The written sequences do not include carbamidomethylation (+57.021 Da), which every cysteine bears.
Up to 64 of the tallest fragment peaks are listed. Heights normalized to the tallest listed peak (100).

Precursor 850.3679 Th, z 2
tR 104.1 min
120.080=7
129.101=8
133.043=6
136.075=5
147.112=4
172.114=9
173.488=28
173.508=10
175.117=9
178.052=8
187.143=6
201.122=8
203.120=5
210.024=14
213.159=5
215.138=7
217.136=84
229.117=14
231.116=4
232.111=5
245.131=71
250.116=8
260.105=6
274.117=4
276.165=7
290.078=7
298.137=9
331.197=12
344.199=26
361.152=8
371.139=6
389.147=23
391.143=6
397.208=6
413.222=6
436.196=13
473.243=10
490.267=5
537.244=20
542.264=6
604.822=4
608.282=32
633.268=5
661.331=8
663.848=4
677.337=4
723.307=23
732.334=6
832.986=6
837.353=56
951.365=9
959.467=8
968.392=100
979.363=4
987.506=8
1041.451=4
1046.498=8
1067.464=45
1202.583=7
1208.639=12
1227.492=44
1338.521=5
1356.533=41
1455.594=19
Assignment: MIVECVMNN[Deamidated]ATCTR [confident, 99%]
Calculated monoisotopic mass: 1698.7198 Da
Mass error: +0.9 ppm
Explained intensity: 75%
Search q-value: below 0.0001
Protein's organism: Mus musculus
Residues the ladder does not order: M1-I2
Matched peaks: 175.117: y1+, 276.165: y2+, 436.196: y3+, 537.244: y4+, 608.282: y5+, 723.307: y6+, 837.353: y7+, 968.392: y8+, 1067.464: y9+, 1227.492: y10+, 1356.533: y11+, 1455.594: y12+, 245.131: b2+, 344.199: b3+, 473.243: b4+, 633.268: b5+, 732.334: b6+, 951.365: y8-NH3+, 1338.521: y11-H2O+, 217.136: a2+, 201.122: VE-CO internal, 203.120: VM-CO internal, 213.159: IV internal, 229.117: VE internal, 231.116: VM internal, 232.111: CV-CO internal, 260.105: CV internal, 290.078: EC internal, 371.139: VEC-H2O internal, 389.147: VEC internal, 391.143: CVM internal, 133.043: imm C(cam)

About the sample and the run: This one is from Mus musculus. Protease for the digest: trypsin. Spectra from Orbitrap Fusion Lumos, fragmentation method HCD.